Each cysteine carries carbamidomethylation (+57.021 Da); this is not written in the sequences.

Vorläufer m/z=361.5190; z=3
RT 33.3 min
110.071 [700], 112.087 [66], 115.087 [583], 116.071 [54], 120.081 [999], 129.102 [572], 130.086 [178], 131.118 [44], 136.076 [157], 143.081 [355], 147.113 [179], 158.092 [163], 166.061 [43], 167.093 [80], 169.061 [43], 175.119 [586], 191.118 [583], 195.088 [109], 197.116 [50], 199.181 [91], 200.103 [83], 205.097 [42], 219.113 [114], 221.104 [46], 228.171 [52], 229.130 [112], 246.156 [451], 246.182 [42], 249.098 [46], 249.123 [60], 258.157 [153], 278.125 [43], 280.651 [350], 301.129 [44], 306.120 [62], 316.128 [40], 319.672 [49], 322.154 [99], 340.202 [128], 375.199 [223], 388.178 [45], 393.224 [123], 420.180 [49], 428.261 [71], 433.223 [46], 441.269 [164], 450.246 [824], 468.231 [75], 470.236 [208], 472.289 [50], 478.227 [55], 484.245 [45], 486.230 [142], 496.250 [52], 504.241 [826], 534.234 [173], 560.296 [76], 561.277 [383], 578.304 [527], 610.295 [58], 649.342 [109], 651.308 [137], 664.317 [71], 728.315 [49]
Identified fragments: 175.119 y(1)+ +R, 322.154 y(2)+ +M[Oxidation], 534.234 y(4)+ +PD, 728.315 y(6)+ +GH, 158.092 y(1)-NH3+, 258.157 y(2)-CH4SO+, 470.236 y(4)-CH4SO+, 664.317 y(6)-CH4SO+, 420.180 y(7)-NH3++, 199.181 a(2)+, 110.071 imm. H, 112.087 imm. R-NH3
Best hit: ILQGHPDM[Oxidation]R, probability 0.95
Formula: C45H75N15O14S; Calculated mass: 1081.5339 Da; Precursor mass error: +1.2 ppm; Neutral mass: 1081.535 Da

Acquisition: The protease used was trypsin. For these measurements the instrument was Orbitrap Exploris 480 and fragmentation was done by HCD.